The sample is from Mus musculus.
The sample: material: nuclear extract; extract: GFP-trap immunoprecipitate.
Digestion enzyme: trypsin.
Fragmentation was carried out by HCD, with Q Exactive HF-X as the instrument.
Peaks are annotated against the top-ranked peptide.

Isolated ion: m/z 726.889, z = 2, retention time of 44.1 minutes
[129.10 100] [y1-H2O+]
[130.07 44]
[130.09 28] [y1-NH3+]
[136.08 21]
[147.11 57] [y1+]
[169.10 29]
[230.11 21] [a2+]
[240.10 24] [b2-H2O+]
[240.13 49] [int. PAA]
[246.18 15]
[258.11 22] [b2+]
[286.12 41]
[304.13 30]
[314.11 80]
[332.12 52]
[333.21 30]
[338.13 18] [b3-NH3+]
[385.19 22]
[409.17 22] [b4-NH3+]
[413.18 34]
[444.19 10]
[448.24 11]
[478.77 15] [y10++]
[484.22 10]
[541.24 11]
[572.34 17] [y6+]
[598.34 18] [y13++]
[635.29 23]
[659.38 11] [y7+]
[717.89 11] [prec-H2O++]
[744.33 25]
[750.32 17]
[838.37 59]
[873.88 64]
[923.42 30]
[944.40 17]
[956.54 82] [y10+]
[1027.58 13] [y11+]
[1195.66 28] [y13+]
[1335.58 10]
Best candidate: QEPAAPSLSPAVSAK
Confidence in the match: strong, 90%
Lower-ranked matches: -
Mods: none
Chemical formula: C63H105N17O22
Share of listed intensity explained: 44%
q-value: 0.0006
Protein: Transcription factor 7-like 1 (Tcf7l1, Q9Z1J1)
Protein positions: 313-327
Organism: Mus musculus
Residues whose order the peaks leave open: Q1-E2, P3-A4, P6-L8, P10-A14
Another precursor seems to contribute: SEKGVIQVYDLGHDGQGMSR [z=3] - y6+ 635.29, y7+ 750.32, y9+ 944.40, y12+ 1335.58